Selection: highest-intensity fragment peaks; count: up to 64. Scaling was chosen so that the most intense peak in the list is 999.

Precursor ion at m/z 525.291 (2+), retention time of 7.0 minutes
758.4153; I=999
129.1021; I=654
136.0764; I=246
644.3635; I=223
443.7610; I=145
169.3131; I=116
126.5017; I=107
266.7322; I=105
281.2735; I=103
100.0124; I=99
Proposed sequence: YKNQLVER, probability 0.90
Calculated mass: 1048.5665 Da
Explained intensity: 58%
Bond coverage: 3 of 7
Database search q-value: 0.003
Source protein: Phage major capsid protein (CPZ25_007030, A0A4P9C6I5)
Location: 218-225
Neutral mass: 1048.567 Da
Annotated peaks:
m/z 136.0764: Imm-Y
m/z 443.7610: y7++
m/z 644.3635: y5
m/z 758.4153: y6

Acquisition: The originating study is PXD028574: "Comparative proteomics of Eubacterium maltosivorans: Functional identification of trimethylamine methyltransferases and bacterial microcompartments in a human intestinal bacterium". Organism: Eubacterium maltosivorans. Conditions of this sample: material: cells; medium: basal medium with 2.5 g/L peptone and 2.5 g/L yeast extract; treatment: carnitine; dose: 20 mM; time: late exponential phase. The protease used was trypsin. Fragmentation by HCD; spectra measured on Orbitrap Exploris 480.